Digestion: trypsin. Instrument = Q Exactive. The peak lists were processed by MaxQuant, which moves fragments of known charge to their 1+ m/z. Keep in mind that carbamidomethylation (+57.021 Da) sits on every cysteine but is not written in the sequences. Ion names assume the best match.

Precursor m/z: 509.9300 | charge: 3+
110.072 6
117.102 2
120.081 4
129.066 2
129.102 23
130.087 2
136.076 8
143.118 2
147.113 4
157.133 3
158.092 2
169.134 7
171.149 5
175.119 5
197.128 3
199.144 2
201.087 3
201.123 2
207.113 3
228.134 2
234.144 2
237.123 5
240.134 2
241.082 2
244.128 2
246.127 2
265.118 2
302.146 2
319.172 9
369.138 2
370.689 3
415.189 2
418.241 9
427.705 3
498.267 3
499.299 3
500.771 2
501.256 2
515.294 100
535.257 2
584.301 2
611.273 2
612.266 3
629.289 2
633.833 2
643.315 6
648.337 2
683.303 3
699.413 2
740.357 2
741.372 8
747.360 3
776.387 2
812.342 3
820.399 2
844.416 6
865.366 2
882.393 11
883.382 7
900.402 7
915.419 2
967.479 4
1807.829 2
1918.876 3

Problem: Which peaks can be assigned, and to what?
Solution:
y1-NH3 158.09
int PV-CO 169.13
y1 175.12
int PV 197.13
int AE 201.09
b2-NH3 241.08
int KD 244.13
y3-NH3 302.15
y3 319.17
b3-NH3 369.14
b7²⁺ 415.19
y4 418.24
y5-NH3 498.27
y5 515.29
b5-H2O 611.27
b5-NH3 612.27
b5 629.29
b6-NH3 683.30
y7 699.41
b7-NH3 812.34
b8-H2O 882.39
b8-NH3 883.38
b8 900.40

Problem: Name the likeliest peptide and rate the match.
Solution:
- QEQKDAEAIPVGSR 0.99

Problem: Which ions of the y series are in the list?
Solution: y1, y3, y4, y5 and y7.